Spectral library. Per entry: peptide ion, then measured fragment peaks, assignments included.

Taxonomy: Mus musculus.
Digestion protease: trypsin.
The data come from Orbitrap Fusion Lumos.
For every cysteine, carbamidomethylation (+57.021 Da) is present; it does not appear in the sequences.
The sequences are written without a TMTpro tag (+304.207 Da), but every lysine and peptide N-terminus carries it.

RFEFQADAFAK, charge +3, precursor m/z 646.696
110.071	6	?
120.080	25	imm(F)
124.087	9	?
136.075	10	?
159.091	9	?
175.118	6	?
222.156	5	?
230.170	17	?
293.193	8	?
305.214	14	whole tag
323.224	5	?
388.287	6	?
418.296	7	?
434.256	8	?
444.288	5	?
451.319	39	y(1)+
452.282	9	?
466.261	7	?
522.356	20	y(2)+
532.323	8	?
547.340	7	?
548.373	7	?
565.366	8	?
578.309	10	?
580.361	5	?
591.356	5	b(2)-NH3+
669.424	8	y(3)+
694.408	8	?
720.399	15	b(3)-NH3+
737.425	10	b(3)+
740.461	8	y(4)+
777.445	5	?
805.440	16	?
855.488	5	y(5)+
867.466	8	b(4)-NH3+
956.515	15	?
984.554	11	?
1011.549	8	?
1013.536	28	?
1042.493	42	?
1055.593	8	?
1070.488	6	?
1098.625	6	?
1126.621	16	?
1126.630	4	?
1181.588	6	b(7)-NH3+
1198.615	100	b(7)+
1225.686	6	?
1269.652	23	b(8)+
1308.725	5	?
1349.644	5	?
1388.724	15	a(9)+
1416.721	12	b(9)+
1440.784	4	?
1459.759	10	y(10)-H2O+
1487.756	7	b(10)+
1552.780	5	?
1609.806	10	?
1623.816	10	?
1625.824	6	?
1626.828	16	?
1629.829	6	?
1780.944	29	?
1938.069	5	precursor+
Estimated confidence: very high, 99%

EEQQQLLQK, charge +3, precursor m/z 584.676
110.071	15	?
120.080	9	?
136.075	7	?
175.118	6	?
199.107	5	?
212.102	5	?
227.102	8	?
230.170	27	?
232.176	5	?
240.097	16	?
257.124	7	?
305.214	35	whole tag
319.193	29	?
323.224	18	?
351.129	6	?
358.142	9	?
362.235	6	?
374.702	5	?
376.250	4	?
388.287	12	?
390.230	14	?
390.303	10	?
410.211	6	?
418.298	27	?
420.241	4	?
434.256	34	b(1)+
451.319	100	y(1)+
474.241	7	?
489.334	14	?
508.341	15	?
517.363	4	?
535.305	5	a(2)+
538.351	7	?
548.374	9	?
561.367	5	y(2)-H2O+
562.351	20	y(2)-NH3+
563.299	36	b(2)+
564.403	15	?
579.377	27	y(2)+
580.325	13	?
580.361	8	?
588.403	10	?
609.387	6	?
650.325	4	?
663.362	5	a(3)+
678.446	5	?
679.433	4	?
680.426	10	?
691.357	52	b(3)+
692.461	24	y(3)+
694.440	4	?
717.445	10	?
750.466	12	?
755.387	6	?
791.419	4	a(4)+
805.544	5	y(4)+
806.419	8	?
819.415	23	b(4)+
938.594	5	?
947.473	16	b(5)+
960.491	4	?
1012.637	97	?
1060.555	6	b(6)+
1167.757	51	?
Estimated confidence: very high, 99%

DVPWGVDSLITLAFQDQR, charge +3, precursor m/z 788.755
120.080	9	imm(F)
157.097	7	GV internal
159.091	7	imm(W)
175.118	10	y(1)+
187.144	4	IT-CO internal
197.128	3	VP internal
203.066	5	DS internal
215.138	7	IT internal
230.170	3	?
244.092	4	QD internal
272.123	6	GVD internal
284.124	4	?
284.138	8	PW internal
286.150	9	y(2)-NH3+
286.175	4	TLA internal
303.177	55	y(2)+
305.214	3	whole tag
310.212	3	?
341.146	5	?
341.160	5	PWG internal
359.155	3	GVDS internal
401.177	3	y(3)-NH3+
418.203	5	y(3)+
418.297	4	?
420.240	34	b(1)+
440.228	3	VPWG internal
451.319	8	?
452.282	3	?
491.314	9	a(2)+
518.306	3	?
519.308	93	b(2)+
529.235	3	y(4)-NH3+
546.262	8	y(4)+
555.255	10	PWGVD internal
564.403	3	?
616.361	17	b(3)+
624.276	3	?
676.303	3	y(5)-NH3+
685.382	3	?
693.329	31	y(5)+
730.403	20	?
742.404	8	?
747.341	3	y(6)-NH3+
752.424	3	?
764.366	43	y(6)+
774.445	12	a(4)+
802.439	45	b(4)+
841.381	5	?
859.461	100	b(5)+
877.450	25	y(7)+
892.449	3	?
934.470	3	?
940.449	4	?
958.529	26	b(6)+
978.497	55	y(8)+
1073.556	12	b(7)+
1091.580	37	y(9)+
1142.576	30	b(8)-H2O+
1160.587	22	b(8)+
1204.663	5	y(10)+
1255.660	4	b(9)-H2O+
1273.671	5	b(9)+
1291.694	5	y(11)+
1406.720	7	y(12)+
Estimated confidence: very high, 99%

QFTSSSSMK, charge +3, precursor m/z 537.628
110.071	31	?
120.080	28	imm(F)
136.075	5	?
143.081	6	?
147.076	4	?
157.060	6	?
159.091	4	?
171.076	6	?
175.118	14	?
191.084	4	?
199.107	5	?
226.082	4	?
227.102	4	?
230.170	22	?
232.177	5	?
262.150	7	?
281.070	4	?
305.214	25	whole tag
318.195	6	?
322.240	6	?
323.224	16	?
332.192	7	?
341.197	7	?
362.235	5	?
376.251	4	?
388.287	10	?
390.303	5	?
405.277	5	a(1)+
418.297	17	?
433.272	70	b(1)+
450.316	4	?
451.319	100	y(1)+
456.292	6	?
461.304	4	?
487.319	6	?
548.372	8	?
550.334	7	?
552.345	9	a(2)+
567.308	4	?
578.328	19	?
580.340	38	b(2)+
582.359	23	y(2)+
590.345	4	?
647.349	5	?
653.393	4	a(3)+
663.377	7	b(3)-H2O+
669.389	23	y(3)+
681.387	17	b(3)+
687.392	7	?
715.385	8	?
719.392	5	?
732.397	9	?
740.364	5	?
749.398	4	?
750.408	27	b(4)-H2O+
756.423	6	y(4)+
768.418	8	b(4)+
798.429	6	?
837.438	4	b(5)-H2O+
843.452	3	y(5)+
855.450	3	b(5)+
895.481	13	?
1011.503	3	b(7)-H2O+
1219.625	4	?
Estimated confidence: very high, 99%